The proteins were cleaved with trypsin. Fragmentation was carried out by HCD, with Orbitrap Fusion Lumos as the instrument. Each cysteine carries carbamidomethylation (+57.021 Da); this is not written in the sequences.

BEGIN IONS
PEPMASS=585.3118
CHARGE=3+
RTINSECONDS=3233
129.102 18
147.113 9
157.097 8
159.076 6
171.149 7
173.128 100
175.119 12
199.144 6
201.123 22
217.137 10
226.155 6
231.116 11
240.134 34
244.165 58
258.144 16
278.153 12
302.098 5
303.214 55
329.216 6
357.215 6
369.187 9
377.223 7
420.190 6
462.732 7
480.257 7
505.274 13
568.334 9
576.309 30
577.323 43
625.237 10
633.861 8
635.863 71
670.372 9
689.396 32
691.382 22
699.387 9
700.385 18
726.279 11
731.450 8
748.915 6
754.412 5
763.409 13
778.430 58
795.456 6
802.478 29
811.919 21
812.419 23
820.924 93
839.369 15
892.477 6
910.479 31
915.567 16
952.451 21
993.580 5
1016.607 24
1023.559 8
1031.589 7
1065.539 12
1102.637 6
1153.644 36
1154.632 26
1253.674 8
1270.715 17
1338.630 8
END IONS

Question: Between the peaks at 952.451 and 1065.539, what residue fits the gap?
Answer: The gap is 113.088, which matches leucine or isoleucine (L/I), residue mass 113.084.

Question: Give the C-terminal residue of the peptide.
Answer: R, that is, arginine.

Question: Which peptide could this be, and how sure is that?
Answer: IN[Deamidated]GEWHTIILASDKR, 99%

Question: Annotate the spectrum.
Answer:
| m/z | ion |
|---|---|
| 175.119 | y1 |
| 201.123 | a2 |
| 258.144 | a3 |
| 302.098 | N[Deamidated]GE internal |
| 303.214 | y2 |
| 420.190 | b7++ |
| 505.274 | y4 |
| 568.334 | y10-H2O++ |
| 576.309 | y5 |
| 670.372 | y11++ |
| 689.396 | y6 |
| 754.412 | y13-H2O++ |
| 763.409 | y13++ |
| 802.478 | y7 |
| 811.919 | y14-H2O++ |
| 812.419 | y14-NH3++ |
| 820.924 | y14++ |
| 839.369 | b7 |
| 915.567 | y8 |
| 952.451 | b8 |
| 1016.607 | y9 |
| 1065.539 | b9 |

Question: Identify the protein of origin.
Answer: Major urinary protein 11 (Mup11, P04938), residues 34 to 48; the same sequence is also encoded elsewhere (other genes: 15).

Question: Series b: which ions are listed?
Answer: b7, b8 and b9.

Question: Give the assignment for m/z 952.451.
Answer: The ion observed at m/z 952.451 is b8. It represents the first 8 residues (INGEWHTI), charge 1+.